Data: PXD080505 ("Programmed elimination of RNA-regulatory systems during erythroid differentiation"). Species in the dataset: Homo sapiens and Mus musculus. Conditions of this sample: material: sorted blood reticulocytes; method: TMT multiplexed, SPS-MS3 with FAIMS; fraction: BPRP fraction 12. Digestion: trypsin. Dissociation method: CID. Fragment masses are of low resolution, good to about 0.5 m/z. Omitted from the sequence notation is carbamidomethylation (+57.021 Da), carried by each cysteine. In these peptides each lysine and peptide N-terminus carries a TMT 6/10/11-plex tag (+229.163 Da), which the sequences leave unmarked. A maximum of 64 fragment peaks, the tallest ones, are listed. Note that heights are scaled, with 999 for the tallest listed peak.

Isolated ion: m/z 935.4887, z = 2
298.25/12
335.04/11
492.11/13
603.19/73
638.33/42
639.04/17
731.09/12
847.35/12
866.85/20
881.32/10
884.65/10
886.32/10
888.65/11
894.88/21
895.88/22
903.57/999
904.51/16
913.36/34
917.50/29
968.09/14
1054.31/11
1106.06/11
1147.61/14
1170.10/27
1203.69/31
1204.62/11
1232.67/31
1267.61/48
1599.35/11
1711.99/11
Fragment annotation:
638.33,y6
1267.61,y12
603.19,b4
1232.67,b10
Putative peptide: STGQPGQTM[+15.9949]VPTPAPR
Estimated confidence: 0.90
Other candidates: none
Chemical formula: C76[13C]4H133N22[15N]O26S; Precursor mass error: +0.6 ppm; Intensity explained: 12%; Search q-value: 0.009; Protein: EH domain-binding protein 1-like protein 1 (Ehbp1l1, Q99MS7); Position in protein: 290-305; Organism: Mus musculus; Neutral mass: 1868.963 Da